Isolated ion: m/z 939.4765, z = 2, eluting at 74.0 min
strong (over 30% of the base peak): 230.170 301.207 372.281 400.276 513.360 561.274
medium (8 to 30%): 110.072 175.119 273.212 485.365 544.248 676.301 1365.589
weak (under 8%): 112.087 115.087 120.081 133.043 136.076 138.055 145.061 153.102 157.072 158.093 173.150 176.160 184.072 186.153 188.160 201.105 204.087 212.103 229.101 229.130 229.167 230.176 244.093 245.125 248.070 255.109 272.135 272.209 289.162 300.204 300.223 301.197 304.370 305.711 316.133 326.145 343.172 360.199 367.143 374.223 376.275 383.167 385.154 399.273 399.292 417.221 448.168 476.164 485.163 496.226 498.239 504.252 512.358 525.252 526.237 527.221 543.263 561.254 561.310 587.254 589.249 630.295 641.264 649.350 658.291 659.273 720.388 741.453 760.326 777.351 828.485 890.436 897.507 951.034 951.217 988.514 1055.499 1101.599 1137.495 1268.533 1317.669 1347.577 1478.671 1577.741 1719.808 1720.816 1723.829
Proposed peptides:
#1 [TMT6plex]-AVIPMSC[Carbamidomethyl]ITN[Deamidated]GSGANR - confident
Chemical formula: C74[13C]4H133N22[15N]O26S2; Theoretical neutral mass: 1876.9338 Da; Matched intensity: 82%; Backbone bonds with an ion: 15 of 15; Protein match: Echinoderm microtubule-associated protein-like 4 (EML4, Q9HC35); Location: 76-91; Observed mass: 1876.938 Da; Order not shown by the fragments: none
Assigned peaks: imm R-NH3 112.087, imm C(cam) 133.043, internal-GS 145.061, y1-NH3 158.093, y1 175.119, internal-PM-CO 201.105, internal-PM 229.101, tag ion 230.170, internal-SC[Carbamidomethyl] 248.070, y2-NH3 272.135, a1 273.212, y2 289.162, b1 301.207, internal-PMS 316.133, y3-NH3 343.172, y3 360.199, a2 372.281, b2 400.276, y4 417.221, internal-PMSC[Carbamidomethyl] 476.164, a3 485.365, y5 504.252, b3 513.360, y6-H2O 543.263, y6-NH3 544.248, y6 561.274, internal-PMSC[Carbamidomethyl]I 589.249, y7-H2O 658.291, y7-NH3 659.273, y7 676.301, b5 741.453, y8-NH3 760.326, y8 777.351, b6 828.485, y9 890.436, b7 988.514, b8 1101.599, y11 1137.495, y12 1268.533, b10 1317.669, y13-H2O 1347.577, y13 1365.589, y14 1478.671, y15 1577.741

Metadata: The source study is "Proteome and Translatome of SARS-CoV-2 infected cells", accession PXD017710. Sample organism: Homo sapiens. The sample: run type: fraction series; material: cells; fraction: 7. For digestion, trypsin was used. The fragmentation method was HCD, and the measurements were made on Q Exactive HF.